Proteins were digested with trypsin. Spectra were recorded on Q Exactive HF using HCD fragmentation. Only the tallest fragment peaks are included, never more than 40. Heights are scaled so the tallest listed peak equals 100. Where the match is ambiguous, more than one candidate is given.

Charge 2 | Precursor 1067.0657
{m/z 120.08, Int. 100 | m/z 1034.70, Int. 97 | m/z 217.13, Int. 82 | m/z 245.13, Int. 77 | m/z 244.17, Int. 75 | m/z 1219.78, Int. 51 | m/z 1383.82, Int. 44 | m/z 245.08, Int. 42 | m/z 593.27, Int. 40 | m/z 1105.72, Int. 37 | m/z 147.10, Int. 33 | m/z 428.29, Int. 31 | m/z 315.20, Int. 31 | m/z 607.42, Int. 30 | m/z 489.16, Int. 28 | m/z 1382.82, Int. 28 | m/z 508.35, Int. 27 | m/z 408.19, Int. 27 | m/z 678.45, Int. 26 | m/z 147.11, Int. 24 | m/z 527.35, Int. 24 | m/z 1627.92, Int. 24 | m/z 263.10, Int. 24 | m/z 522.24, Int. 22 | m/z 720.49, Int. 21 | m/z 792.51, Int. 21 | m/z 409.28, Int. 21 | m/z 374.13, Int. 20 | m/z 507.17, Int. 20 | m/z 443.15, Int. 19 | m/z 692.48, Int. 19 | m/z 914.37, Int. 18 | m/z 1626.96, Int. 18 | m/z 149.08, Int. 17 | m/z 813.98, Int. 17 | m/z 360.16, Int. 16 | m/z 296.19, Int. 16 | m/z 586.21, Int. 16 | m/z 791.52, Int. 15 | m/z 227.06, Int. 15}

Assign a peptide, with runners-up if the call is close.
EDFDPFYNAPVVLVVLAPK (confidence 99%)

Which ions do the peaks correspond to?
120.08 immonium F
1034.70 y10+
217.13 internal PF-CO
245.13 internal PF
244.17 y2+
1219.78 y12+
1383.82 y13+ M+1
245.08 b2+
593.27 internal PFYNA
428.29 y4+
315.20 y3+
607.42 internal PVVLVV
489.16 b4-H2O+
1382.82 y13+
508.35 internal PVVLV
408.19 internal PFY
147.11 y1+
527.35 y5+
263.10 internal DF
522.24 internal PFYN
409.28 internal PVVL
374.13 b3-H2O+
507.17 b4+
1626.96 y15+
813.98 y15++
360.16 internal FDP
296.19 internal PVV
586.21 b5-H2O+
227.06 b2-H2O+

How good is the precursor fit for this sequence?
Compared with the calculated m/z (1067.0670), the error amounts to -1.2 ppm.

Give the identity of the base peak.
m/z 120.08 is assigned as immonium F, that is, the immonium ion of phenylalanine.